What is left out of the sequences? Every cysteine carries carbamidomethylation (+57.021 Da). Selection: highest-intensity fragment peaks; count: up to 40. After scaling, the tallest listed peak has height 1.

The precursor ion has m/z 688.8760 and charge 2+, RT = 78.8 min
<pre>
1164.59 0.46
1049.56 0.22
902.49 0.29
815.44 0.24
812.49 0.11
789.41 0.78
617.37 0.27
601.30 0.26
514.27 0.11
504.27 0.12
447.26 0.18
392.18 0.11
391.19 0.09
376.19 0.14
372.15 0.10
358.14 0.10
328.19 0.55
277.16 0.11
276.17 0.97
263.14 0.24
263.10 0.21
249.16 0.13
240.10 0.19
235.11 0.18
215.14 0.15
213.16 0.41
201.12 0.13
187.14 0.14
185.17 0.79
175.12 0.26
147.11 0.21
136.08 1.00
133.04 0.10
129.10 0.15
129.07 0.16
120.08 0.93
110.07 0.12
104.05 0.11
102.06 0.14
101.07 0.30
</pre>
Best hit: LVDFIGDILDTR
How sure: firm, 99%
Modified residues: none | Chemical formula: C62H101N15O20 | Share of listed intensity explained: 59% | Measured neutral mass: 1375.737 Da | Stretches of unproven order: L1-V2, G6-D7
Peak identities: 120.08 -> immonium F, 175.12 -> y1, 185.17 -> a2, 213.16 -> b2, 235.11 -> int(DF-CO), 263.10 -> int(DF), 276.17 -> y2, 328.19 -> b3, 376.19 -> int(DFI), 391.19 -> y3, 504.27 -> y4, 617.37 -> y5, 789.41 -> y7, 902.49 -> y8, 1049.56 -> y9, 1164.59 -> y10

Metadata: Enzyme used for proteolysis: trypsin. Peptides were fragmented with HCD.